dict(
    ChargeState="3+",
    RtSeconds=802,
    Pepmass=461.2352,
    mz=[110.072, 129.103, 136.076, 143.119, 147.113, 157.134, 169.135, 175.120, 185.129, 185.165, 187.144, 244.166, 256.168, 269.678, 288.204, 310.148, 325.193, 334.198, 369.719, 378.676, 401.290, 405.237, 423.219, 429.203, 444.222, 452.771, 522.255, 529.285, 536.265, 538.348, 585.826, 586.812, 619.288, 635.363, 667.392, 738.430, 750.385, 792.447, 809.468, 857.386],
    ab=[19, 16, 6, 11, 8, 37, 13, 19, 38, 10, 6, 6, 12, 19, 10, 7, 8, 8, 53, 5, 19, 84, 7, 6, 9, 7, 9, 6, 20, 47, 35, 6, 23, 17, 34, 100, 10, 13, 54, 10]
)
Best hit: GGPVTITHPDMTR
Conf.: highly likely, 90%
PTMs: none; Molecular formula: C58H96N18O19S; Calculated mass: 1380.6820 Da; Matched intensity: 14%; Cleavages seen: 6 of 12; Protein: Capsular polysaccharide biosynthesis protein CapD (DEACI_2081, A0A8S0Y0H7); Position in protein: 464-476; Protein's organism: Acididesulfobacillus acetoxydans; Observed mass: 1380.684 Da
Ions assigned: 110.07 = imm. H | 175.12 = y1 | 310.15 = y5(2+) | 378.68 = y6(2+) | 423.22 = y11(3+) | 429.20 = y7(2+) | 536.27 = y9(2+) | 619.29 = y5 | 857.39 = y7
Likely also present: LAAEHLLR [z=2] - 185.13 = b2 | 256.17 = b3 | 288.20 = y2 | 401.29 = y3 | 538.35 = y4 | 667.39 = y5 | 738.43 = y6 | 809.47 = y7

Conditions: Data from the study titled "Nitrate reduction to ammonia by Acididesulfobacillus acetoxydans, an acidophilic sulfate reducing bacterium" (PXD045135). The sample derives from Acididesulfobacillus acetoxydans. Sample conditions: strain: DSM 29876; material: cells; medium: anoxic basal medium with glycerol and yeast extract; time: mid-exponential phase; treatment: nitrate as electron acceptor (20 mM nitrate). Digestion was done with trypsin. Precursors were fragmented using HCD; instrument: Orbitrap Exploris 480.